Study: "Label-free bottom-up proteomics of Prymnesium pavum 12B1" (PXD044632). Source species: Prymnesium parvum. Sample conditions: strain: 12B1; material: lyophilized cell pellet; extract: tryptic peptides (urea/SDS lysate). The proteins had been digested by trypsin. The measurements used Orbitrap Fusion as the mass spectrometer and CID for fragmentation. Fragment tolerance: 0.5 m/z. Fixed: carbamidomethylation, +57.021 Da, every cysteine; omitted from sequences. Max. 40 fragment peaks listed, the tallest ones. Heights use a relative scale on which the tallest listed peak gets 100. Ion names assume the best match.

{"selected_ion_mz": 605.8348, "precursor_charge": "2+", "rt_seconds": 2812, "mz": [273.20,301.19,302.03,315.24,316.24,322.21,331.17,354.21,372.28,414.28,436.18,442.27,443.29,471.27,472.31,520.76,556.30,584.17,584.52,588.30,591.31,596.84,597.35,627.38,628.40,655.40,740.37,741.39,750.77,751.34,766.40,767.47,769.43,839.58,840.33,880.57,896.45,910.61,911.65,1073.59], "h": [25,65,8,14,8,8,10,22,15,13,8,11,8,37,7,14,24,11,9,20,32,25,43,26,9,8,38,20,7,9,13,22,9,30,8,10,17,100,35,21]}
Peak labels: 442.27 (y4), 556.30 (y5), 627.38 (y6), 740.37 (y7), 839.58 (y8), 910.61 (y9), 1073.59 (y10), 301.19 (b2), 372.28 (b3), 471.27 (b4), 655.40 (b6), 769.43 (b7), 354.21 (b3-H2O), 751.34 (b7-H2O), 273.20 (a2), 596.84 (precursor-H2O 2+), 472.31 (b4 isotope), 628.40 (y6 isotope), 741.39 (y7 isotope), 911.65 (y9 isotope)
Rank 1: HYAVIANPVAR
Estimated confidence: 0.99
Modified residues: none; Chemical formula: C55H87N17O14; Precursor error: -5.6 ppm; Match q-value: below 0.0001